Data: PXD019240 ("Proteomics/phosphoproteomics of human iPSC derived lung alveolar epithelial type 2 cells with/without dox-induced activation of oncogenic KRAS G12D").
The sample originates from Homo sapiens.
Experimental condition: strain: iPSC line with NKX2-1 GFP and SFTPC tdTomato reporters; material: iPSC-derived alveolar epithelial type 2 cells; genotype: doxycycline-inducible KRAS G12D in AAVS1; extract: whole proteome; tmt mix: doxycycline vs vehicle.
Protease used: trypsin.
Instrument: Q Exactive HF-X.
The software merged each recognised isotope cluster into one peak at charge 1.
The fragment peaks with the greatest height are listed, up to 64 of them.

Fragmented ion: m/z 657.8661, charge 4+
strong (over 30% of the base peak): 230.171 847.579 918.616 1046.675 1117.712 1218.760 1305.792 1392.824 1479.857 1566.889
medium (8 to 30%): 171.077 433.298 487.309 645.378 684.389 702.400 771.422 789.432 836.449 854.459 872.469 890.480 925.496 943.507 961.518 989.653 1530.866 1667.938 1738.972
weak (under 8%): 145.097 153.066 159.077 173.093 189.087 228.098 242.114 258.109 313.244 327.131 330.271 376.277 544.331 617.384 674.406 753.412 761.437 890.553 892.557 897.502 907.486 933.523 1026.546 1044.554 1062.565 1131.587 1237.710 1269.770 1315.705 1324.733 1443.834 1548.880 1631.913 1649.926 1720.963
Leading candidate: K(+229.16)EGTGSTATSSSSTAGAAGK(+229.16)GK(+229.16) [0.65]; or (+229.16)-KEGTGSTATSSSSTAGAAGK(+229.16)GK(+229.16) [0.30]
Same sequence; the site is what is uncertain.
From protein: Eukaryotic translation initiation factor 3 subunit H (EIF3H, O15372)
Position in protein: 5-26
Organism: Homo sapiens
Measured neutral mass: 2627.435 Da
Matched peaks for the leading candidate: {"376.277": "y(1)", "433.298": "y(2)", "847.579": "y(4)", "918.616": "y(5)", "989.653": "y(6)", "1046.675": "y(7)", "1117.712": "y(8)", "1218.760": "y(9)", "1305.792": "y(10)", "1392.824": "y(11)", "1479.857": "y(12)", "1566.889": "y(13)", "1667.938": "y(14)", "1738.972": "y(15)", "487.309": "b(2)", "544.331": "b(3)", "645.378": "b(4)", "702.400": "b(5)", "789.432": "b(6)", "890.480": "b(7)", "961.518": "b(8)", "1062.565": "b(9)", "1548.880": "y(13)-18", "1649.926": "y(14)-18", "1720.963": "y(15)-18", "684.389": "b(5)-18", "771.422": "b(6)-18", "872.469": "b(7)-18", "943.507": "b(8)-18", "1044.554": "b(9)-18", "1131.587": "b(10)-18", "330.271": "a(1)", "617.384": "a(4)", "674.406": "a(5)", "761.437": "a(6)", "933.523": "a(8)", "145.097": "int. TA-28", "159.077": "int. GT", "171.077": "int. ST-18", "173.093": "int. TA", "189.087": "int. ST", "230.171": "intact tag"}